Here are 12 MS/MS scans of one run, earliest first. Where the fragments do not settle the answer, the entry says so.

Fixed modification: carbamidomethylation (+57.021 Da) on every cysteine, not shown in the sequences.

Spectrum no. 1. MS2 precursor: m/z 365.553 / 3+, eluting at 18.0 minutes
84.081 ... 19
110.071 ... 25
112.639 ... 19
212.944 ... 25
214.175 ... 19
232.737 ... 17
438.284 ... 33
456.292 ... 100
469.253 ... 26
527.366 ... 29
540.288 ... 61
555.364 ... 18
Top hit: RLVSVAGAHGK
Confidence: highly likely
Modified residues: none; Share of listed intensity explained: 79%
Peak annotations:
mz,ion
456.29,b4
540.29,y6
438.28,b4-H2O
527.37,a5
469.25,y5
110.07,immonium H
84.08,immonium K-NH3
555.36,b5

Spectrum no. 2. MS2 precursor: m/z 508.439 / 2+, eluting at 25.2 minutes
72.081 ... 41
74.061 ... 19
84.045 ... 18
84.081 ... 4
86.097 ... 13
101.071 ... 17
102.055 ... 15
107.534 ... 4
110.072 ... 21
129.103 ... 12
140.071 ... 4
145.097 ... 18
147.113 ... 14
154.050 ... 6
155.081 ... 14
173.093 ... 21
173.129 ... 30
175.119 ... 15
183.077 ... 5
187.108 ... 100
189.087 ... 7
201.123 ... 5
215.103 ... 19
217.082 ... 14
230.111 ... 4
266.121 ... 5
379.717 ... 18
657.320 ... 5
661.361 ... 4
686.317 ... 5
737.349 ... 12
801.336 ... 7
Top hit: unassigned

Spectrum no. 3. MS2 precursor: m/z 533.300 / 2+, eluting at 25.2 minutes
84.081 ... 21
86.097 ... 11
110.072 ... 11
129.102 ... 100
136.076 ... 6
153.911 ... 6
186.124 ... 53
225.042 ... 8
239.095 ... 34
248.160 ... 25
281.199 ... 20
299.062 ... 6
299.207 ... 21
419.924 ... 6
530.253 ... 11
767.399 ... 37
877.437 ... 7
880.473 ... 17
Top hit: GKIGAYVETK
Confidence: highly likely
Modified residues: none; Share of listed intensity explained: 78%
Peak annotations:
mz,ion
129.10,y1-H2O
186.12,b2
767.40,y7
248.16,y2
84.08,immonium K-NH3
299.21,b3
281.20,b3-H2O
880.47,y8
86.10,immonium L/I
136.08,immonium Y

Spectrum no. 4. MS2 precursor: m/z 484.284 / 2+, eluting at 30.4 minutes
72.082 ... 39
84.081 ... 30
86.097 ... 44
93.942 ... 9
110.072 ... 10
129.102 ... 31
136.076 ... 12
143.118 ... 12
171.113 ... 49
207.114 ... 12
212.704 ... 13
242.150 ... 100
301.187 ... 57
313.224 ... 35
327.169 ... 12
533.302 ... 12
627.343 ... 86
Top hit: LGAVPGATPGK
Confidence: highly likely
Modified residues: none; Share of listed intensity explained: 82%
Peak annotations:
mz,ion
242.15,b3
627.34,y7
301.19,y3
171.11,b2
86.10,immonium L/I
72.08,immonium V
129.10,y1-H2O
84.08,immonium K-NH3
143.12,a2
327.17,internal-PGAT

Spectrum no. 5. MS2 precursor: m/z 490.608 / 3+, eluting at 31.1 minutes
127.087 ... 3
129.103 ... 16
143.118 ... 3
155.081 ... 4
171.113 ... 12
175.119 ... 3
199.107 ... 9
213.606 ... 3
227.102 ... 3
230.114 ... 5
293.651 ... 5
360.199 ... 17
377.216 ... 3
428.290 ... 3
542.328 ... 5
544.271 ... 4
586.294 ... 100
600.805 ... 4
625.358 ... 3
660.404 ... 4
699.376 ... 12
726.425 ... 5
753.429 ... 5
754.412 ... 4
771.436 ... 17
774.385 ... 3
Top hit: KVTVNTQIPEQGR
Confidence: almost certain
Modified residues: none; Share of listed intensity explained: 75%
Peak annotations:
mz,ion
586.29,y5
771.44,b7
360.20,y3
699.38,y6
199.11,internal-PE-CO
230.11,internal-TQ
293.65,y5(2+)
542.33,b5
753.43,b7-H2O
754.41,b7-NH3
428.29,b4
175.12,y1
227.10,internal-PE
377.22,b7-H2O(2+)

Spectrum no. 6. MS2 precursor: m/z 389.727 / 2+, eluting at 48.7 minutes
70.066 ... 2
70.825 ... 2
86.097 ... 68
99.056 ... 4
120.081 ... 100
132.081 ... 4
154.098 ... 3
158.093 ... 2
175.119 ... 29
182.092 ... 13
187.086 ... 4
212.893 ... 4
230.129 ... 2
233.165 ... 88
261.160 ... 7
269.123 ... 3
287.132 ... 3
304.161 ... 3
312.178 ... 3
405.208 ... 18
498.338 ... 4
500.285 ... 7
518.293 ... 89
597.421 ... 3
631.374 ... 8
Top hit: no confident match

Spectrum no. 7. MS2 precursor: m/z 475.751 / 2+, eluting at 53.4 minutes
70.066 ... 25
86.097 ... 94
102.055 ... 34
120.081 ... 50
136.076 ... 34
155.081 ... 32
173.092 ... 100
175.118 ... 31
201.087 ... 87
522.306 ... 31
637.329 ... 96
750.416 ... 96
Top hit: AELDAIYR
Confidence: almost certain
Modified residues: none; Share of listed intensity explained: 85%
Peak annotations:
mz,ion
173.09,a2
750.42,y6
637.33,y5
86.10,immonium L/I
201.09,b2
102.06,immonium E
136.08,immonium Y
175.12,y1
522.31,y4

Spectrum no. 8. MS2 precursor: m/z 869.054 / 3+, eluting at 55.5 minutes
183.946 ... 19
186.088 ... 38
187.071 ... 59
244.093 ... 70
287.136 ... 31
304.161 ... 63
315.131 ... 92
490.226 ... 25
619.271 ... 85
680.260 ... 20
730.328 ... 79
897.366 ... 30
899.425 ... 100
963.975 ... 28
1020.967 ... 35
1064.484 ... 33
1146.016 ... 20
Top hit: AGGEYSDQPLQPPRPDYDEGEER
Confidence: almost certain
Modified residues: none; Share of listed intensity explained: 94%
Peak annotations:
mz,ion
899.43,y15(2+)
315.13,b4
619.27,y5
730.33,y12(2+)
244.09,internal-DQ
304.16,y2
187.07,internal-GE
186.09,b3
1020.97,y17(2+)
1064.48,y18(2+)
287.14,y2-NH3
897.37,y7
490.23,y4
1146.02,y19(2+)
680.26,b7

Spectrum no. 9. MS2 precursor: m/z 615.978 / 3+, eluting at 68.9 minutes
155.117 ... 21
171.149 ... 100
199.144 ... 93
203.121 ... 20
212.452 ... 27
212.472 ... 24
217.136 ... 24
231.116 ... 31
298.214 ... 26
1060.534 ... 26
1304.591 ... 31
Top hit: VVVMLDEGGTQEYHLR
Confidence: highly likely
Modified residues: none; Share of listed intensity explained: 77%
Peak annotations:
mz,ion
171.15,a2
199.14,b2
231.12,internal-VM
1304.59,y11
298.21,b3
1060.53,y9
203.12,internal-VM-CO

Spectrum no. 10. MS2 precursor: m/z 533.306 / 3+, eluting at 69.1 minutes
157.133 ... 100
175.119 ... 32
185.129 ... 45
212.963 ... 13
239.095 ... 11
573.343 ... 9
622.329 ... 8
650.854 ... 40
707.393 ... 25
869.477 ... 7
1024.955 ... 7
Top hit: ALLGANTAVVDRLER
Confidence: highly likely
Modified residues: none; Share of listed intensity explained: 89%
Peak annotations:
mz,ion
157.13,a2
185.13,b2
650.85,y12(2+)
175.12,y1
707.39,y13(2+)
573.34,y4
622.33,y11(2+)
869.48,y7-NH3

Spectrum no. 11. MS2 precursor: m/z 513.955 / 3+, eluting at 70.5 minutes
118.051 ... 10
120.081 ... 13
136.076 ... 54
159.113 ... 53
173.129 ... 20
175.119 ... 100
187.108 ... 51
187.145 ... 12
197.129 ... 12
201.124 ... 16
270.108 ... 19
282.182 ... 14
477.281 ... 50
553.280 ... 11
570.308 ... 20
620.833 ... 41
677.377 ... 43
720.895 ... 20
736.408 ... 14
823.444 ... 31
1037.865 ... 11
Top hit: VSLTADLSPLRPDR
Confidence: highly likely
Modified residues: none; Share of listed intensity explained: 77%
Peak annotations:
mz,ion
175.12,y1
159.11,a2
187.11,b2
477.28,y8(2+)
677.38,y12(2+)
620.83,y11(2+)
823.44,y7-NH3
173.13,internal-SL-CO
720.90,y13(2+)
570.31,y10(2+)
201.12,internal-SL
282.18,b3-H2O
736.41,y6-NH3

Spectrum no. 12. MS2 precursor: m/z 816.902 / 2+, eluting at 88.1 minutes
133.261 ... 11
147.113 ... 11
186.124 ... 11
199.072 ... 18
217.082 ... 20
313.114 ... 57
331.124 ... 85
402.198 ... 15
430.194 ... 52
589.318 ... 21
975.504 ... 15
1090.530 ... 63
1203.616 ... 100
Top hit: DTNVLDDATVAELEK
Confidence: almost certain
Modified residues: none; Share of listed intensity explained: 95%
Peak annotations:
mz,ion
1203.62,y11
331.12,b3
1090.53,y10
313.11,b3-H2O
430.19,b4
589.32,y5
217.08,b2
199.07,b2-H2O
402.20,a4
975.50,y9
147.11,y1

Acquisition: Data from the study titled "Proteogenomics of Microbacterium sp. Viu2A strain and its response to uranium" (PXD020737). organism=Microbacterium sp. The sample: strain: Viu2A. The peptides result from digestion with trypsin. Instrument | Q Exactive HF.